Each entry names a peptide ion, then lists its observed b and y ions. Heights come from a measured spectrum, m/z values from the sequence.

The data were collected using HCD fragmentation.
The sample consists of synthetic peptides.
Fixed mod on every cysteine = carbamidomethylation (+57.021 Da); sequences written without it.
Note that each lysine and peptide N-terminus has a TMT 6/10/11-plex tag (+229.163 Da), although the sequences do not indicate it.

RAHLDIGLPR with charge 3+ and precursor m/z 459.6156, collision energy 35
add_peak(411.743, 999) <b5 2+>;
add_peak(496.796, 440) <b7 2+>;
add_peak(555.361, 380) <y5>;
add_peak(442.277, 290) <y4>;
add_peak(175.119, 180) <y1>;
add_peak(553.338, 170) <b8 2+>;
add_peak(670.388, 170) <y6>;
add_peak(297.687, 160) <b3 2+>;
add_peak(272.172, 100) <y2>;
add_peak(354.229, 70) <b4 2+>;
add_peak(193.639, 60) <b1 2+>;
add_peak(468.285, 60) <b6 2+>;
add_peak(783.472, 60) <y7>;
add_peak(496.288, 40) <y9 2+>;
add_peak(385.256, 30) <y3>;
add_peak(386.271, 30) <b1>;
add_peak(460.769, 30) <y8 2+>;
add_peak(594.367, 30) <b3>;
add_peak(229.158, 20) <b2 2+>;
add_peak(457.308, 20) <b2>;
add_peak(601.864, 20) <b9 2+>;
add_peak(920.531, 20) <y8>;
add_peak(992.584, 20) <b7>

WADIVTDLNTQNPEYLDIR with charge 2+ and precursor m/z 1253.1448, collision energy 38
add_peak(288.203, 999) <y2>;
add_peak(602.314, 759) <b3>;
add_peak(416.250, 230) <b1>;
add_peak(175.119, 200) <y1>;
add_peak(715.398, 190) <b4>;
add_peak(487.287, 120) <b2>;
add_peak(814.466, 120) <b5>;
add_peak(1030.541, 120) <b7>;
add_peak(905.473, 80) <y7>;
add_peak(679.377, 70) <y5>;
add_peak(1475.749, 50) <y12>;
add_peak(403.230, 40) <y3>;
add_peak(915.514, 30) <b6>;
add_peak(1143.625, 30) <b8>;
add_peak(516.314, 20) <y4>;
add_peak(1019.516, 20) <y8>;
add_peak(1248.622, 20) <y10>;
add_peak(1257.668, 20) <b9>;
add_peak(1362.665, 20) <y11>;
add_peak(1691.823, 20) <y14>;
add_peak(1147.574, 10) <y9>;
add_peak(1358.715, 10) <b10>;
add_peak(1486.774, 10) <b11>;
add_peak(1590.776, 10) <y13>

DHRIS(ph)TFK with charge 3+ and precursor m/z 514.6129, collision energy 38
add_peak(345.197, 999) <b1>;
add_peak(319.682, 250) <b3 2+>;
add_peak(376.276, 200) <y1>;
add_peak(523.344, 150) <y2>;
add_peak(624.392, 140) <y3>;
add_peak(599.321, 100) <y7 2+>;
add_peak(376.224, 40) <b4 2+>;
add_peak(452.741, 20) <y5 2+>;
add_peak(241.632, 10) <b2 2+>

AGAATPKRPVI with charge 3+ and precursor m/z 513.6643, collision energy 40
add_peak(500.303, 999) <b4>;
add_peak(429.266, 509) <b3>;
add_peak(619.893, 480) <y10 2+>;
add_peak(528.334, 450) <b7 2+>;
add_peak(601.351, 440) <b5>;
add_peak(469.821, 190) <y6 2+>;
add_peak(301.207, 180) <b1>;
add_peak(328.223, 180) <y3>;
add_peak(358.229, 140) <b2>;
add_peak(938.635, 140) <y6>;
add_peak(231.170, 100) <y2>;
add_peak(555.863, 80) <y8 2+>;
add_peak(520.345, 70) <y7 2+>;
add_peak(591.382, 70) <y9 2+>;
add_peak(484.324, 60) <y4>;
add_peak(606.385, 60) <b8 2+>;
add_peak(132.102, 50) <y1>;
add_peak(1039.682, 50) <y7>;
add_peak(1110.720, 30) <y8>

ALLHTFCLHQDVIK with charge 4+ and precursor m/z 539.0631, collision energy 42
add_peak(527.375, 999) <b3>;
add_peak(414.291, 909) <b2>;
add_peak(376.276, 859) <y1>;
add_peak(489.360, 689) <y2>;
add_peak(301.207, 370) <b1>;
add_peak(588.428, 280) <y3>;
add_peak(332.721, 260) <b4 2+>;
add_peak(383.245, 260) <b5 2+>;
add_peak(703.455, 250) <y4>;
add_peak(536.794, 160) <b7 2+>;
add_peak(831.514, 100) <y5>;
add_peak(456.779, 90) <b6 2+>;
add_peak(664.434, 60) <b4>;
add_peak(484.790, 50) <y6 2+>;
add_peak(441.580, 40) <b9 3+>;
add_peak(522.608, 40) <b11 3+>;
add_peak(968.573, 40) <y6>;
add_peak(593.336, 30) <b8 2+>;
add_peak(765.482, 30) <b5>;
add_peak(621.347, 20) <y8 2+>;
add_peak(661.866, 20) <b9 2+>;
add_peak(694.882, 10) <y9 2+>;
add_peak(783.408, 10) <b11 2+>;
add_peak(912.550, 10) <b6>;
add_peak(1072.581, 10) <b7>

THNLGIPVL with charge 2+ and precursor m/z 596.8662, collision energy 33
add_peak(376.716, 999) <b5 2+>;
add_peak(328.223, 829) <y3>;
add_peak(865.509, 779) <b6>;
add_peak(752.425, 490) <b5>;
add_peak(433.258, 370) <b6 2+>;
add_peak(348.206, 130) <b4 2+>;
add_peak(231.170, 90) <y2>;
add_peak(481.785, 80) <b7 2+>;
add_peak(695.404, 80) <b4>;
add_peak(582.320, 70) <b3>;
add_peak(468.277, 50) <b2>;
add_peak(531.319, 30) <b8 2+>;
add_peak(441.307, 20) <y4>;
add_peak(331.218, 10) <b1>

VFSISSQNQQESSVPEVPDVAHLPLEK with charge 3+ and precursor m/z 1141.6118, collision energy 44
add_peak(715.455, 999) <y4>;
add_peak(563.339, 629) <b3>;
add_peak(676.423, 410) <b4>;
add_peak(329.239, 350) <b1>;
add_peak(376.276, 320) <y1>;
add_peak(763.455, 320) <b5>;
add_peak(476.307, 300) <b2>;
add_peak(505.318, 210) <y2>;
add_peak(978.546, 190) <b7>;
add_peak(828.539, 160) <y5>;
add_peak(850.487, 160) <b6>;
add_peak(1092.589, 150) <b8>;
add_peak(618.402, 80) <y3>;
add_peak(1220.647, 70) <b9>;
add_peak(965.598, 50) <y6>;
add_peak(1348.706, 30) <b10>;
add_peak(1347.783, 20) <y10>;
add_peak(1477.748, 10) <b11>